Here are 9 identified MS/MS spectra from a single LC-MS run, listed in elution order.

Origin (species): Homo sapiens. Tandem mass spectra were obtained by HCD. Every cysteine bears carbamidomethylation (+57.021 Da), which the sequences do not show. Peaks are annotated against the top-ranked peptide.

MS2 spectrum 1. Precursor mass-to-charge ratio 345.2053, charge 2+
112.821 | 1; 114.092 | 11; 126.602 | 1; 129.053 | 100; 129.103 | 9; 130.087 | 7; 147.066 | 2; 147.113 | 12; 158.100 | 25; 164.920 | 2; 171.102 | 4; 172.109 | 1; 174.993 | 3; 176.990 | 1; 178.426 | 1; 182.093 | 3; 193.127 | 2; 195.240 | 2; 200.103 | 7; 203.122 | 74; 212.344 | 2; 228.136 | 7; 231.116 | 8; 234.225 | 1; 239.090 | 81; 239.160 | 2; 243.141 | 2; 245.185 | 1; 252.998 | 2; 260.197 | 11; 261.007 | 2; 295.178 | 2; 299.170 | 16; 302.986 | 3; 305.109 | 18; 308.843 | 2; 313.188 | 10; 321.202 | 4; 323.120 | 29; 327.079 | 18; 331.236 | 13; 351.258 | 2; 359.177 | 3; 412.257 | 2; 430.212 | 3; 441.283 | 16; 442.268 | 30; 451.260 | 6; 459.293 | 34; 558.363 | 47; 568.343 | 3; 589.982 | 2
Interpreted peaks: 147.113 (y1), 260.197 (y2), 331.236 (y3), 459.293 (y4), 558.363 (y5), 231.116 (b2), 359.177 (b3), 430.212 (b4), 129.103 (y1-18), 130.087 (y1-17), 441.283 (y4-18), 442.268 (y4-17), 203.122 (a2), 299.170 (int. VQA), 313.188 (int. QAI), 412.257 (int. VQAI)
First choice: MVQAIK, 85%; or MVQALK, 15%
Monoisotopic mass: 688.3942 Da
Error: +2.7 ppm
Backbone bonds with an ion: 5 of 5
Residues the ladder does not order: none

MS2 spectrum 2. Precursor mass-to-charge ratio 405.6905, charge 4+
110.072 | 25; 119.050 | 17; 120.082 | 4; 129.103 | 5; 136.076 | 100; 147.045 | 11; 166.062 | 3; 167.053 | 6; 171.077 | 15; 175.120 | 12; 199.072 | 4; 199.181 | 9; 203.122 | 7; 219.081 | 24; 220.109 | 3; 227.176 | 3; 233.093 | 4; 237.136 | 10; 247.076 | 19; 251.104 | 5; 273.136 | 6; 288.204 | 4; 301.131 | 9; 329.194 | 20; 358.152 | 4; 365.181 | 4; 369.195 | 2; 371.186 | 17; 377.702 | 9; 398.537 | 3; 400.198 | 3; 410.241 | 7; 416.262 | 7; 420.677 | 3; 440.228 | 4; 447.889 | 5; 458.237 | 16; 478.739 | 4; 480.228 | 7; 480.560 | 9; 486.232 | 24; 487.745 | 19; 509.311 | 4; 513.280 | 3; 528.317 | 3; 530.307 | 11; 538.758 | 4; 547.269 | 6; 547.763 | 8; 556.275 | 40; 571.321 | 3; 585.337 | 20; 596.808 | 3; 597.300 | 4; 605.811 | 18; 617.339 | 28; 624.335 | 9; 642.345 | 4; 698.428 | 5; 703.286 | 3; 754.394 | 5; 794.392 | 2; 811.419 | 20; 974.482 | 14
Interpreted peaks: 175.120 (y1), 288.204 (y2), 416.262 (y3), 530.307 (y4), 617.339 (y5), 754.394 (y6), 377.702 (y6(2+)), 811.419 (y7), 974.482 (y8), 487.745 (y8(2+)), 556.275 (y9(2+)), 371.186 (y9(3+)), 605.811 (y10(2+)), 447.889 (y11(3+)), 486.232 (y12(3+)), 513.280 (y4-17), 794.392 (y7-17), 478.739 (y8-18(2+)), 547.269 (y9-18(2+)), 547.763 (y9-17(2+)), 596.808 (y10-18(2+)), 597.300 (y10-17(2+)), 251.104 (a2), 219.081 (int. DM-28), 237.136 (int. VH), 247.076 (int. DM), 273.136 (int. HY-28), 301.131 (int. HY), 358.152 (int. HYG), 400.198 (int. VHY), 110.072 (Imm-H), 136.076 (Imm-Y)
First choice: YDMVHYGHSNQLR, 99%
Monoisotopic mass: 1618.7311 Da
Error: +1.1 ppm
Backbone bonds with an ion: 12 of 12
Residues the ladder does not order: none

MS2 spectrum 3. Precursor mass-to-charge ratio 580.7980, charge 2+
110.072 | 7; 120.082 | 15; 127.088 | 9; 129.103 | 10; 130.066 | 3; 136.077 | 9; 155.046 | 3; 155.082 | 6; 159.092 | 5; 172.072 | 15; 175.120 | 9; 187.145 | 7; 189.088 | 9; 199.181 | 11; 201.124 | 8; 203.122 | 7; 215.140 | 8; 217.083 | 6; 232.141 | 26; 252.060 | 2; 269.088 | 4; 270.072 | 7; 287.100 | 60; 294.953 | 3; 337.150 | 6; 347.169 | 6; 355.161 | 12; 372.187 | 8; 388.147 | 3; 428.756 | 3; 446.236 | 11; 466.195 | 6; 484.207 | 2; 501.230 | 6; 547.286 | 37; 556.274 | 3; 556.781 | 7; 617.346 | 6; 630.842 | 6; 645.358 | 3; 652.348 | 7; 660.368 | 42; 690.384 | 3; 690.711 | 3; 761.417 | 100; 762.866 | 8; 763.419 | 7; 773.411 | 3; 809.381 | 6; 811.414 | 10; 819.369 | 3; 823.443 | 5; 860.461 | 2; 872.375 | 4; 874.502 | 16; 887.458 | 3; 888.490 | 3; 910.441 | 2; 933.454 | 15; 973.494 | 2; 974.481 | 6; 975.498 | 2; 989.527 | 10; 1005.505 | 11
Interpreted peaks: 175.120 (y1), 232.141 (y2), 347.169 (y3), 446.236 (y4), 547.286 (y5), 660.368 (y6), 761.417 (y7), 874.502 (y8), 989.527 (y9), 172.072 (b2), 287.100 (b3), 501.230 (b5), 155.046 (b2-17), 269.088 (b3-18), 270.072 (b3-17), 484.207 (b5-17), 187.145 (int. IT-28), 201.124 (int. TV), 215.140 (int. IT)
First choice: GNDITLTVDGR, 99%
Monoisotopic mass: 1159.5833 Da
Error: -1.6 ppm
Backbone bonds with an ion: 9 of 10
Residues the ladder does not order: G1-N2

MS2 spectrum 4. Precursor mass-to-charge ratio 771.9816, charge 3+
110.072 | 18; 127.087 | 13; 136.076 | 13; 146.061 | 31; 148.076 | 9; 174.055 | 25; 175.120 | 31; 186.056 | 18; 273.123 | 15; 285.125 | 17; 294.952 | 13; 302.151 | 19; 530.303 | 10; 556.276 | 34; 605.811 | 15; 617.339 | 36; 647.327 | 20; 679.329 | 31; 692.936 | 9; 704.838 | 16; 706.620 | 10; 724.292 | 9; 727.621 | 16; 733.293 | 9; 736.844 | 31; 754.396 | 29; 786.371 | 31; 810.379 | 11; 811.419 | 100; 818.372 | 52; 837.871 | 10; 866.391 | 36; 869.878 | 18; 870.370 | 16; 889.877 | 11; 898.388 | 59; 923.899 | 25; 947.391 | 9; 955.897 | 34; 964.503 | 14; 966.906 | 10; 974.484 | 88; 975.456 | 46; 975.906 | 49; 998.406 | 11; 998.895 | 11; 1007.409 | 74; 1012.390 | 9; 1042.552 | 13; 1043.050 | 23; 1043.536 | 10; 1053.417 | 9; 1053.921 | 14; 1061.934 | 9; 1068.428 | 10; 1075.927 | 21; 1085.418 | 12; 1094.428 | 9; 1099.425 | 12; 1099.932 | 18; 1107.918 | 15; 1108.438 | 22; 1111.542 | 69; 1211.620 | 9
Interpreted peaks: 175.120 (y1), 530.303 (y4), 617.339 (y5), 754.396 (y6), 811.419 (y7), 974.484 (y8), 1111.542 (y9), 556.276 (y9(2+)), 605.811 (y10(2+)), 679.329 (y11(2+)), 736.844 (y12(2+)), 818.372 (y13(2+)), 898.388 (y14(2+)), 647.327 (y11-64(2+)), 704.838 (y12-64(2+)), 786.371 (y13-64(2+)), 866.391 (y14-64(2+)), 889.877 (y14-17(2+)), 975.906 (y16-17(2+)), 110.072 (Imm-H), 136.076 (Imm-Y)
First choice: WCDGCYDM(+15.99)VHYGHSNQLR, 98%
Monoisotopic mass: 2312.9150 Da
Error: +3.4 ppm
Backbone bonds with an ion: 12 of 17
Residues the ladder does not order: W1-G4, N15-L17

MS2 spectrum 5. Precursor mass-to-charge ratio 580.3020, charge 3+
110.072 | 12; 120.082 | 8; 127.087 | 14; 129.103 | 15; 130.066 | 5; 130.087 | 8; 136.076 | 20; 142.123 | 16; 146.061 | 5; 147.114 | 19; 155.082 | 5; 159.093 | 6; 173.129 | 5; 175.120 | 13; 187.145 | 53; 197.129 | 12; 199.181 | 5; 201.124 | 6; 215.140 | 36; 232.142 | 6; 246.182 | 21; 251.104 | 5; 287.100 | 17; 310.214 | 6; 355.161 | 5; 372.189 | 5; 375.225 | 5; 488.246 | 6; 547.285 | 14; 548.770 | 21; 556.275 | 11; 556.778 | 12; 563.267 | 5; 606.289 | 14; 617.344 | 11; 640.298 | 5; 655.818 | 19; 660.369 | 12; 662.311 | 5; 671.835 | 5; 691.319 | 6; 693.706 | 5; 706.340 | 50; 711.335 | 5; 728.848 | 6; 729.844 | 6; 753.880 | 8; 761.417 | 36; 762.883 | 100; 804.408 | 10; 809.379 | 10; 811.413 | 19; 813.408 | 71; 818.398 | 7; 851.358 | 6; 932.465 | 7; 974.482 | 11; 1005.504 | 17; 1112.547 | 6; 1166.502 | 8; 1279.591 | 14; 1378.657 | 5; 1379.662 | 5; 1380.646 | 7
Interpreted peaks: 147.114 (y1), 246.182 (y2), 375.225 (y3), 548.770 (y9(2+)), 606.289 (y10(2+)), 655.818 (y11(2+)), 706.340 (y12(2+)), 762.883 (y13(2+)), 813.408 (y14(2+)), 215.140 (b2), 129.103 (y1-18), 130.087 (y1-17), 753.880 (y13-18(2+)), 804.408 (y14-18(2+)), 197.129 (b2-18), 310.214 (b3-18), 187.145 (a2), 173.129 (int. TV-28), 201.124 (int. TV), 136.076 (Imm-Y)
First choice: ITLTVDGRDTYEEVK, 99%
Monoisotopic mass: 1737.8785 Da
Error: +3.3 ppm
Backbone bonds with an ion: 9 of 14
Residues the ladder does not order: G7-E12

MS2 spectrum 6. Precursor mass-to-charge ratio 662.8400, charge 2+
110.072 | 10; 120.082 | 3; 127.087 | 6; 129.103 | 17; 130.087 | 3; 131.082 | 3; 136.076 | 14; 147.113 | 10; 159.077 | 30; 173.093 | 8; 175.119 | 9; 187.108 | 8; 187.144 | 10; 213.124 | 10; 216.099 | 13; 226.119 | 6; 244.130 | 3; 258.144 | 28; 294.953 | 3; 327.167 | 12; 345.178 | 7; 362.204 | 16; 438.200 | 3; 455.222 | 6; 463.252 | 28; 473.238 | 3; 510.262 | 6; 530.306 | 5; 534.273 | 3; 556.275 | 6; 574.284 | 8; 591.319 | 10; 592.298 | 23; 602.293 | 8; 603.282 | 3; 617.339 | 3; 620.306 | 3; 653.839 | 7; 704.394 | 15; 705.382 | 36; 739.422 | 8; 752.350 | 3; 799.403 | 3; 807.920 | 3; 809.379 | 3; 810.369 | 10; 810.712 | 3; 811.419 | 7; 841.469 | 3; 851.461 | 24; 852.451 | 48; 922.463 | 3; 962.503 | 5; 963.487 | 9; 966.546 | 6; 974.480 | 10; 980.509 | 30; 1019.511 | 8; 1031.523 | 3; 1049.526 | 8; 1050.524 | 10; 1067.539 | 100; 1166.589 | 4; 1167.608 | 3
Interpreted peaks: 147.113 (y1), 362.204 (y3), 463.252 (y4), 592.298 (y5), 705.382 (y6), 852.451 (y7), 980.509 (y8), 1067.539 (y9), 534.273 (y9(2+)), 159.077 (b2), 258.144 (b3), 345.178 (b4), 473.238 (b5), 620.306 (b6), 963.487 (b9), 1050.524 (b10), 129.103 (y1-18), 130.087 (y1-17), 574.284 (y5-18), 962.503 (y8-18), 1049.526 (y9-18), 327.167 (b4-18), 455.222 (b5-18), 602.293 (b6-18), 603.282 (b6-17), 131.082 (a2), 653.839 (prec-18(2+)), 187.108 (int. VS), 216.099 (int. SQ), 226.119 (int. GVS-18), 244.130 (int. GVS), 120.082 (Imm-F)
First choice: TGVSQFLQ(+0.98)TSQK, 99%
Monoisotopic mass: 1323.6670 Da
Error: -1.2 ppm
Backbone bonds with an ion: 10 of 11
Residues the ladder does not order: T1-G2

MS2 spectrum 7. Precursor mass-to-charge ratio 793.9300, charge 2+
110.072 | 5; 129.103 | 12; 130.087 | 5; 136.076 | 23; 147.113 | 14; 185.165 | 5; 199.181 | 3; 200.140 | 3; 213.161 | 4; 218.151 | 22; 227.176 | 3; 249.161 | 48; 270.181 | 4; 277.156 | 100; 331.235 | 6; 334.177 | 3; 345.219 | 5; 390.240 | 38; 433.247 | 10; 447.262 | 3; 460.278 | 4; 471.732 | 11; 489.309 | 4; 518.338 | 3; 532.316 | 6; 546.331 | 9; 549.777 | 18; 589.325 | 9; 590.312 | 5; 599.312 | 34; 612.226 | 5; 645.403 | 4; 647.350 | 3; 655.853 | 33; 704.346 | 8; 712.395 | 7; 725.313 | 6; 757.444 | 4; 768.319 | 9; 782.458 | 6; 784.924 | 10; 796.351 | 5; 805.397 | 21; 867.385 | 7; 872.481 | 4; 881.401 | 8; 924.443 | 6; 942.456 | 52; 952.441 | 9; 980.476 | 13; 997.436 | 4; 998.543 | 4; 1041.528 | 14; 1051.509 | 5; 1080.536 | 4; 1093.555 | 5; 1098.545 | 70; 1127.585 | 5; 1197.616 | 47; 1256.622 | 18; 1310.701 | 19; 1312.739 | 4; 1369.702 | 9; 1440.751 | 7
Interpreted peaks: 147.113 (y1), 218.151 (y2), 331.235 (y3), 460.278 (y4), 589.325 (y5), 704.346 (y6), 805.397 (y7), 942.456 (y8), 471.732 (y8(2+)), 1041.528 (y9), 1098.545 (y10), 549.777 (y10(2+)), 1197.616 (y11), 599.312 (y11(2+)), 1310.701 (y12), 655.853 (y12(2+)), 712.395 (y13(2+)), 277.156 (b2), 390.240 (b3), 489.309 (b4), 546.331 (b5), 645.403 (b6), 782.458 (b7), 998.543 (b9), 1127.585 (b10), 1256.622 (b11), 1369.702 (b12), 1440.751 (b13), 129.103 (y1-18), 130.087 (y1-17), 200.140 (y2-18), 924.443 (y8-18), 1080.536 (y10-18), 590.312 (y11-18(2+)), 433.247 (b8-18(2+)), 249.161 (a2), 518.338 (a5), 784.924 (prec-18(2+)), 185.165 (int. IV-28), 199.181 (int. LI-28), 213.161 (int. IV), 227.176 (int. LI), 270.181 (int. IVG), 110.072 (Imm-H), 136.076 (Imm-Y)
First choice: YLIVGVHTDEEIAK, 99%
Monoisotopic mass: 1585.8352 Da
Error: +6.5 ppm
Backbone bonds with an ion: 13 of 13
Residues the ladder does not order: none

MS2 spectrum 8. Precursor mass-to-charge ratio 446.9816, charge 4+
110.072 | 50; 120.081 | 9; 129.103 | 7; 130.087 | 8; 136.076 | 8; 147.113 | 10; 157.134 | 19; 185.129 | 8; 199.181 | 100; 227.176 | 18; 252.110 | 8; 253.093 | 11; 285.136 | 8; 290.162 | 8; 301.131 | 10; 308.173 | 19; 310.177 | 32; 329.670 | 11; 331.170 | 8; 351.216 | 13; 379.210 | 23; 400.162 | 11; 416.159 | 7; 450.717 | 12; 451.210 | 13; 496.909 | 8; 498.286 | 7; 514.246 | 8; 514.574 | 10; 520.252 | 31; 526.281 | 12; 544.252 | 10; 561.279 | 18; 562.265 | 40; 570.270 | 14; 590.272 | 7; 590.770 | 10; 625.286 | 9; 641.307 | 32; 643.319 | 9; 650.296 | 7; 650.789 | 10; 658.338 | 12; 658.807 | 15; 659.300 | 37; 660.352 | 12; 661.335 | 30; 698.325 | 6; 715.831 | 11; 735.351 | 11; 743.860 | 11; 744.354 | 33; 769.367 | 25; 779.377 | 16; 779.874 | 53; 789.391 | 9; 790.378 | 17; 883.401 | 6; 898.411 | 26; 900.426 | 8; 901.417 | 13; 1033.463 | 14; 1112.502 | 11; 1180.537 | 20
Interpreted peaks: 147.113 (y1), 310.177 (y2), 562.265 (y4), 661.335 (y5), 331.170 (y5(2+)), 790.378 (y6), 1033.463 (y8), 1180.537 (y9), 590.770 (y9(2+)), 659.300 (y10(2+)), 744.354 (y12(2+)), 779.874 (y13(2+)), 520.252 (y13(3+)), 227.176 (b2), 129.103 (y1-18), 130.087 (y1-17), 544.252 (y4-18), 900.426 (y7-18), 901.417 (y7-17), 450.717 (y7-18(2+)), 451.210 (y7-17(2+)), 650.296 (y10-18(2+)), 650.789 (y10-17(2+)), 735.351 (y12-18(2+)), 199.181 (a2), 157.134 (int. IA-28), 185.129 (int. IA), 253.093 (int. N(+0.98)H), 285.136 (int. HF), 301.131 (int. HY), 308.173 (int. GLH), 379.210 (int. AGLH), 400.162 (int. HFD), 416.159 (int. N(+0.98)HY), 110.072 (Imm-H), 120.081 (Imm-F), 136.076 (Imm-Y)
First choice: IIAGLHFDQEVN(+0.98)HYK, 95%
Monoisotopic mass: 1783.8893 Da
Error: +4.5 ppm
Backbone bonds with an ion: 10 of 14
Residues the ladder does not order: G4-L5, D8-Q9, N12-H13

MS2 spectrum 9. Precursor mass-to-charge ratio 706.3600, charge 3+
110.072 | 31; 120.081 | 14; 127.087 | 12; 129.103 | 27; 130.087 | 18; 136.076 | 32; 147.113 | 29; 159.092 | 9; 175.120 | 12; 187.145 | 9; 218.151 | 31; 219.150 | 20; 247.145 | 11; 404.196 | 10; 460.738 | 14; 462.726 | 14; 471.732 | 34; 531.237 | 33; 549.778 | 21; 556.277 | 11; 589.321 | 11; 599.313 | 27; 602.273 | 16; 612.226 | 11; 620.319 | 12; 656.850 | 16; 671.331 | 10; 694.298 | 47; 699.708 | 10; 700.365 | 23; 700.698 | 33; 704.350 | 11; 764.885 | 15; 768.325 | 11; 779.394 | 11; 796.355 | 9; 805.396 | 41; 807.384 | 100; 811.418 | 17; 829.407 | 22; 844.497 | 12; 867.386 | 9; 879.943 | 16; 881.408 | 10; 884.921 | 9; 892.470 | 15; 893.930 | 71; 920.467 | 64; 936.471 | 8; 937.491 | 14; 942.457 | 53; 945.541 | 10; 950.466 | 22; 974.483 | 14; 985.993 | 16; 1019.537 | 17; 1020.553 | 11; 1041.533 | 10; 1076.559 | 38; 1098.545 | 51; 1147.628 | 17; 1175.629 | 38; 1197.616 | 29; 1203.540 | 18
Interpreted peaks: 147.113 (y1), 218.151 (y2), 589.321 (y5), 704.350 (y6), 805.396 (y7), 942.457 (y8), 471.732 (y8(2+)), 1041.533 (y9), 1098.545 (y10), 549.778 (y10(2+)), 1197.616 (y11), 599.313 (y11(2+)), 531.237 (b5), 694.298 (b6), 807.384 (b7), 404.196 (b7(2+)), 920.467 (b8), 460.738 (b8(2+)), 1019.537 (b9), 1076.559 (b10), 1175.629 (b11), 656.850 (b12(2+)), 764.885 (b14(2+)), 829.407 (b15(2+)), 893.930 (b16(2+)), 950.466 (b17(2+)), 985.993 (b18(2+)), 129.103 (y1-18), 130.087 (y1-17), 462.726 (y8-18(2+)), 936.471 (y17-18(2+)), 884.921 (b16-18(2+)), 779.394 (a7), 892.470 (a8), 1147.628 (a11), 700.365 (prec-18(3+)), 110.072 (Imm-H), 136.076 (Imm-Y), 700.698 (prec-18(3+) isotope)
First choice: RAMGDYLIVGVHTDEEIAK, 99%
Monoisotopic mass: 2116.0623 Da
Error: -1.9 ppm
Backbone bonds with an ion: 14 of 18
Residues the ladder does not order: R1-D5